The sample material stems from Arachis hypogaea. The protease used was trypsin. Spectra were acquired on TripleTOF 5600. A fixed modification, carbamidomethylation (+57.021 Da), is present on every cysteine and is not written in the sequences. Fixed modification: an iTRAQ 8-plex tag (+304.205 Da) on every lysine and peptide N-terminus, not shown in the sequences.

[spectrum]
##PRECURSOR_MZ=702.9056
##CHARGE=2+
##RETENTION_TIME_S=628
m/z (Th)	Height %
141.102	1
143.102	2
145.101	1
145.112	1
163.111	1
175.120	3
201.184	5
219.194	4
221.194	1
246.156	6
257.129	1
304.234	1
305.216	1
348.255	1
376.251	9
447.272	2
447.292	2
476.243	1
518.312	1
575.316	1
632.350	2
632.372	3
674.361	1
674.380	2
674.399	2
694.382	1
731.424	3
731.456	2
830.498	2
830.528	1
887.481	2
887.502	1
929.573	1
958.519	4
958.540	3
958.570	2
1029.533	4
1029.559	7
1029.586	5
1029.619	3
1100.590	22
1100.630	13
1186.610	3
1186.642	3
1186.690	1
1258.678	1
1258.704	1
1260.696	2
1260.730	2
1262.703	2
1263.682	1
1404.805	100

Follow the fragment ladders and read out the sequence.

The precursor m/z of 702.9056 at charge 2+ translates to a neutral mass of 1403.797 Da.

y ions, from the C-terminus, starting at water plus a proton (19.018):
y1 175.120: +156.102 = R
y2 246.156: +71.036 = A
y4 476.243: +230.087 = a gap that could be E + T
y5 575.316: +99.073 = V
y6 674.380: +99.064 = V
y8 887.502: +213.122 = a gap that could be G + R, or N + V
y9 958.540: +71.038 = A
y10 1029.559: +71.019 = A
Last y ion to whole peptide (MH+): 375.24 = A with the terminal +304.21

b ions in order from the N-terminus, measured from a proton (1.007):
b1 376.251: +375.244 = A with the terminal +304.21
b2 447.292: +71.041 = A
b4 632.372: +185.080 = a gap that could be A + N, or G + Q
b5 731.424: +99.052 = V
b6 830.498: +99.074 = V
b7 929.573: +99.075 = V

Given the precursor mass, the b ion at 632.372 and the y ion at 887.502 break bonds that are 114.06 apart: N

The steps fix AAANVVV<230.087>AR, where a mass stands for residues that they leave open.

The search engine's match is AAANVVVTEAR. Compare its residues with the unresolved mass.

Gap 230.087 -> TE (230.090)
The peptide's calculated mass is 1403.804 Da.

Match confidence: 0.99
Peak labels: 1404.805 [p] | 376.251 [b1] | 1029.559 [y10] | 246.156 [y2] | 175.120 [y1] | 632.372 [b4] | 731.424 [b5] | 958.540 [y9] | 830.498 [b6] | 447.292 [b2] | 674.380 [y6] | 575.316 [y5] | 929.573 [b7] | 305.216 [whole tag] | 694.382 [p-NH3++] | 476.243 [y4] | 348.255 [a1] | 887.502 [y8]